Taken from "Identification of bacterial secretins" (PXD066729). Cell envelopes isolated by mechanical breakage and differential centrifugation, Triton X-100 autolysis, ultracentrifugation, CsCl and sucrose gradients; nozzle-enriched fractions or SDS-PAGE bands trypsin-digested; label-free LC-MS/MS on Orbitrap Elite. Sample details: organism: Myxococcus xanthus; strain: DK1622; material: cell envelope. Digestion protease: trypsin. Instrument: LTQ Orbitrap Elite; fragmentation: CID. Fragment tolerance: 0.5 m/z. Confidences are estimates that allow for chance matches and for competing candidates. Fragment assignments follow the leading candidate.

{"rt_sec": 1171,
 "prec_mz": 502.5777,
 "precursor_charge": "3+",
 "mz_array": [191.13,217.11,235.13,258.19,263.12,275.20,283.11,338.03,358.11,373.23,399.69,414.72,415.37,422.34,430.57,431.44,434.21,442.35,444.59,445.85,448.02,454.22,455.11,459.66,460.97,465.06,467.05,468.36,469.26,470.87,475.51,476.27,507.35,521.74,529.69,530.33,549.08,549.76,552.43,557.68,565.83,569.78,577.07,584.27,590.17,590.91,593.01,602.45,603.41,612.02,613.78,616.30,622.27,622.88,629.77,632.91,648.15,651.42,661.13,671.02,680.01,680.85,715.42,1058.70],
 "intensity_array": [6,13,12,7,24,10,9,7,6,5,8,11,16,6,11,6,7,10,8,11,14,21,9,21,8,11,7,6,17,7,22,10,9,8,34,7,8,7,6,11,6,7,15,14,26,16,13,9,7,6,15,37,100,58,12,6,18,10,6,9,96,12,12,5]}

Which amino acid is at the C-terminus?
Lysine, symbol K.

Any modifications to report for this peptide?
Yes. Modification entry: oxidation on M7 and oxidation on M9.

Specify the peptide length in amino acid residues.
Residue count: 13.

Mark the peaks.
275.20 is y2 +QK, 469.26 is y4 +GH, 616.30 is y5 +M(ox), 715.42 is y6 +V, 358.11 is y6^2, 529.69 is y9^2 +PVM(ox), 622.27 is y11^2 +GK, 415.37 is y11^3, 680.01 is y12^2 +D, 263.12 is b2 +FD, 445.85 is b8^2, 258.19 is y2-NH3, 235.13 is a2 or y4^2

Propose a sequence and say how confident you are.
FDGKPVM(ox)VM(ox)GHQK (confident)

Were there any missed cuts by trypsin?
There are none.

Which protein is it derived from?
Acetyl-coenzyme A carboxylase carboxyl transferase subunit alpha (accA, Q1D555, Myxococcus xanthus), residues 108 to 120.